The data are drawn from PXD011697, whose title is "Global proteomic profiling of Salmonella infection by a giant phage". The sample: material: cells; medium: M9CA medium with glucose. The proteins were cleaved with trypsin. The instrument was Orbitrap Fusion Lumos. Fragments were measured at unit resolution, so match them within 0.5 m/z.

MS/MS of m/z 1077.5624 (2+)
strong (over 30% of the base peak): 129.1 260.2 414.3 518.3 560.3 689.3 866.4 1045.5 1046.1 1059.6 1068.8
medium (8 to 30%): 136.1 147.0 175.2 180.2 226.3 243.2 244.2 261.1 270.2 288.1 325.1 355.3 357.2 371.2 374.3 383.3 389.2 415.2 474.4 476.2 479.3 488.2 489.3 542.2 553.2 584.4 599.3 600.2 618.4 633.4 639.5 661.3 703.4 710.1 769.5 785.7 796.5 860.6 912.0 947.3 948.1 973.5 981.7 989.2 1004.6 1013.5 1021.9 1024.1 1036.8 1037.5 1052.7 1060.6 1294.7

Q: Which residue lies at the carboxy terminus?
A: Lysine, i.e. K.

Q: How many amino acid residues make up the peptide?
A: 20 residues in total.

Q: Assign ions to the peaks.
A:
y1-H2O: 129.1
y1: 147.0
y2-NH3 or b2-H2O: 243.2
y2: 260.2
b2: 261.1
b4-H2O: 371.2
b4: 389.2
y4: 414.3
y4+i: 415.2
a5: 474.4
y5: 542.2
b6-H2O: 599.3
y6: 639.5
y14^2: 769.5
y8: 866.4
y17^2: 912.0
b9: 973.5
b19^2: 1004.6
y10: 1052.7
precursor-H2O^2: 1068.8
y12: 1294.7

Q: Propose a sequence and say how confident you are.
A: IM(ox)AGLDKDIEGEARPQPGIK
Estimated probability: 0.99
Close rivals: none

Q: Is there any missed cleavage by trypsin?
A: 1, on the C-terminal side of K7.

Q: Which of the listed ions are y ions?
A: y1, y2, y4, y5, y6, y8, y10, y12, y14 and y17.